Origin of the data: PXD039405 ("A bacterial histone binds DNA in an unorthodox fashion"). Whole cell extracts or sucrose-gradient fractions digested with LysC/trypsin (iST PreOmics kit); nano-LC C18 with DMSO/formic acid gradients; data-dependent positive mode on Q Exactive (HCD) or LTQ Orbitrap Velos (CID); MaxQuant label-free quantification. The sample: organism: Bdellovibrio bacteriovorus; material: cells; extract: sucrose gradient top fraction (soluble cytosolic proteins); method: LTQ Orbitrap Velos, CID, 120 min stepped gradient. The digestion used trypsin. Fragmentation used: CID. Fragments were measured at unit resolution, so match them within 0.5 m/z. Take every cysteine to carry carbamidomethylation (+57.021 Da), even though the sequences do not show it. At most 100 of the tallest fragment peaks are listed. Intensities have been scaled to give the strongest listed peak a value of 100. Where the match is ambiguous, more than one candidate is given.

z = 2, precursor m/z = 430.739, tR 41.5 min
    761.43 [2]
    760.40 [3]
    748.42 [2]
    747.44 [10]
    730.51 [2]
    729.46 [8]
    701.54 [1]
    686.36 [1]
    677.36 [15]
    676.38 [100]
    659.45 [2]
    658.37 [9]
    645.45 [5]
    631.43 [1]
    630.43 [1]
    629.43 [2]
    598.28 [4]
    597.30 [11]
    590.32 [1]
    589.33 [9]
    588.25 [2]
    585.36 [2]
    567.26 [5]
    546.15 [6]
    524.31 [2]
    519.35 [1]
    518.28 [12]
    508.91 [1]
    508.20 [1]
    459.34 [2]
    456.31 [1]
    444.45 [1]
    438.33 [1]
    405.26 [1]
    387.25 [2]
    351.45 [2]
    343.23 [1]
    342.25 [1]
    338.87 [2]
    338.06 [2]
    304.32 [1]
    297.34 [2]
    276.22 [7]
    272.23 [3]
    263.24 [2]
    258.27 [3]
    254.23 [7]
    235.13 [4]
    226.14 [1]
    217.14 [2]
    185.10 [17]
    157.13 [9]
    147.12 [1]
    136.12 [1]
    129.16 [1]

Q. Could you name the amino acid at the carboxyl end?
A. K (lysine).

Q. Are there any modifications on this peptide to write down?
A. Negative.

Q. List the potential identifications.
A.
#1 LASALEEK | firm, 99%

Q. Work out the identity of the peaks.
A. 276.22 = y2 +EK; 518.28 = y4 +LE; 589.33 = y5 +A; 676.38 = y6 +S; 747.44 = y7 +A; 185.10 = b2 +LA; 272.23 = b3 +S; 258.27 = y2-H2O; 387.25 = y3-H2O; 658.37 = y6-H2O; 729.46 = y7-H2O; 254.23 = b3-H2O; 567.26 = b6-H2O; 157.13 = a2; 519.35 = y4 iso1; 590.32 = y5 iso1; 659.45 = y6-H2O iso1; 677.36 = y6 iso1; 730.51 = y7-H2O iso1; 748.42 = y7 iso1

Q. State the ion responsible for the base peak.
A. What appears at m/z 676.38 is y6, namely the last 6 residues (SALEEK), charge 1+.

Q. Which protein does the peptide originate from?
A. Aldehyde dehydrogenase (B9G79_15495, A0A1Z3NBP2, Bdellovibrio bacteriovorus), residues 71 to 78.